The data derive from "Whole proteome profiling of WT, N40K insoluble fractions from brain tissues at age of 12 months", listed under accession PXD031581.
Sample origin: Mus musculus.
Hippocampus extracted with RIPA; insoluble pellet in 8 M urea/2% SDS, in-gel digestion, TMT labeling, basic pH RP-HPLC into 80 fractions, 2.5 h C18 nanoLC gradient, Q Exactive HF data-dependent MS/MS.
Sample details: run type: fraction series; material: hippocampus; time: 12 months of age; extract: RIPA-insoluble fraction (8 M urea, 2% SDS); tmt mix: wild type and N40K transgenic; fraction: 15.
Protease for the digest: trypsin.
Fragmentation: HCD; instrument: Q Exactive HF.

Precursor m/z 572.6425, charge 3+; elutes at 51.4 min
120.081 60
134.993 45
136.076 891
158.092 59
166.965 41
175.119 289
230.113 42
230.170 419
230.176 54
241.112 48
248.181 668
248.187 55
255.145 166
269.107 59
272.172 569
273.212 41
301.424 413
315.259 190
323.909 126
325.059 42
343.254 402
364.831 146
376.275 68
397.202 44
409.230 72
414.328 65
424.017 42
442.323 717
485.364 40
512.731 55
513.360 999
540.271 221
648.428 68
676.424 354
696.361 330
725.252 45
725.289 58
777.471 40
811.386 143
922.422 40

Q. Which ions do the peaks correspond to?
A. 175.119 -> y(1), 272.172 -> y(2), 409.230 -> y(3), 540.271 -> y(4), 696.361 -> y(6), 811.386 -> y(7), 343.254 -> b(1), 442.323 -> b(2), 513.360 -> b(3), 676.424 -> b(4), 777.471 -> b(5), 158.092 -> y(1)-NH3, 255.145 -> y(2)-NH3, 922.422 -> y(8)-NH3, 315.259 -> a(1), 414.328 -> a(2), 485.364 -> a(3), 648.428 -> a(4), 230.113 -> internal-TQ, 241.112 -> internal-MH-CO, 269.107 -> internal-MH, 136.076 -> imm. Y, 230.170 -> cleaved tag

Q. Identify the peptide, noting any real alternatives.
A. [TMT6plex]-LVAYTQDGVMHPR - secure